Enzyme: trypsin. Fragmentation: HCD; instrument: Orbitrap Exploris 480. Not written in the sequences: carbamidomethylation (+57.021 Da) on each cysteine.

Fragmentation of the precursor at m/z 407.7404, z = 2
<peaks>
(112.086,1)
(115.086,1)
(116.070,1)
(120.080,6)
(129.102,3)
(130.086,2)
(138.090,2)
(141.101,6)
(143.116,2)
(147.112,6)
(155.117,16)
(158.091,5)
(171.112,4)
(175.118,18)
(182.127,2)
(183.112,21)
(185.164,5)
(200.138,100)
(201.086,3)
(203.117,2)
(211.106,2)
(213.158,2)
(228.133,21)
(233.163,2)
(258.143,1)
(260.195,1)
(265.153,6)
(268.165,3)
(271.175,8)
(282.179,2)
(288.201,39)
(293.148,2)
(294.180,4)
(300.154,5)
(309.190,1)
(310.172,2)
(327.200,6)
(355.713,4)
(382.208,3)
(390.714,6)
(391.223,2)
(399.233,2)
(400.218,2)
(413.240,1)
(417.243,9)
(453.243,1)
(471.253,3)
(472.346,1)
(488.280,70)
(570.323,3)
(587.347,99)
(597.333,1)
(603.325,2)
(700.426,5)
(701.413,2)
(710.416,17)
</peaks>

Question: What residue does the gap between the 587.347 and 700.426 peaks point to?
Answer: The difference is 113.079, which corresponds to leucine or isoleucine (L/I), residue mass 113.084.

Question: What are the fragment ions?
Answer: 175.118 y1, 288.201 y2, 417.243 y3, 488.280 y4, 587.347 y5, 294.180 y5^2+, 700.426 y6, 228.133 b2, 327.200 b3, 158.091 y1-17, 271.175 y2-17, 399.233 y3-18, 400.218 y3-17, 471.253 y4-17, 570.323 y5-17, 211.106 b2-17, 309.190 b3-18, 310.172 b3-17, 200.138 a2, 143.116 int. VA-28, 171.112 int. VA, 185.164 int. LV-28, 201.086 int. AE, 213.158 int. LV, 300.154 int. VAE, 413.240 int. LVAE, 112.086 Imm-R-17

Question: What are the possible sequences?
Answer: NLVAELR
P(correct): 99%

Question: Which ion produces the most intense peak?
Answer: The peak at m/z 200.138 is assigned to a2, which represents the first 2 residues (NL), charge 1+, minus CO.

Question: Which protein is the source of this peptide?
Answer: NHS-like protein 3 (NHSL3, Q9P206), residues 939 to 945.

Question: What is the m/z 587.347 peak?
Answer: m/z 587.347 is due to y5, that is, the last 5 residues (VAELR), charge 1+.